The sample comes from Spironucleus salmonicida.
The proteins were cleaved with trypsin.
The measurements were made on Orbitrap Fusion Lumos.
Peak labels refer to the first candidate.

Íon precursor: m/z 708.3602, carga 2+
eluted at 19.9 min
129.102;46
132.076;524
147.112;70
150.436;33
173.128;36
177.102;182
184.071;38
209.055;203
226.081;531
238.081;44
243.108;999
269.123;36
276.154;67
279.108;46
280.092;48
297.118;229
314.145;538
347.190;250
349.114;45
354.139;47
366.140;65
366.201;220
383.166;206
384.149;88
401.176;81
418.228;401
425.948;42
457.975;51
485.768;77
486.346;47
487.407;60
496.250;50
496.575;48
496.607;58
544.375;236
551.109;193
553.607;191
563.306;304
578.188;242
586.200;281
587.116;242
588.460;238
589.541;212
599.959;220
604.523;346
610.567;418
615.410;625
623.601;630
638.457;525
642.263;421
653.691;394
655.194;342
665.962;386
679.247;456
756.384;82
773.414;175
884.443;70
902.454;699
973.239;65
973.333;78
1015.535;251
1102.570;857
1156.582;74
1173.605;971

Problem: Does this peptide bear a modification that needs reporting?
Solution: The answer is no.

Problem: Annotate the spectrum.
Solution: y_1 +K (147.112), y_2 +E (276.154), y_3 +A (347.190), y_4 +A (418.228), y_7 +QNL (773.414), y_8 +E (902.454), y_9 +I (1015.535), y_10 +S (1102.570), y_11 +A (1173.605), b_2 +NQ (243.108), b_3 +A (314.145), b_4 +S (401.176), y_1-H2O (129.102), y_7-NH3 (756.384), y_8-H2O (884.443), y_11-NH3 (1156.582), b_2-NH3 (226.081), b_3-NH3 (297.118), b_4-H2O (383.166), b_4-NH3 (384.149), b_5-H2O (496.250)

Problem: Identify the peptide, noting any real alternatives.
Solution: NQASIEQNLAAEK
Confidence in the match: 99%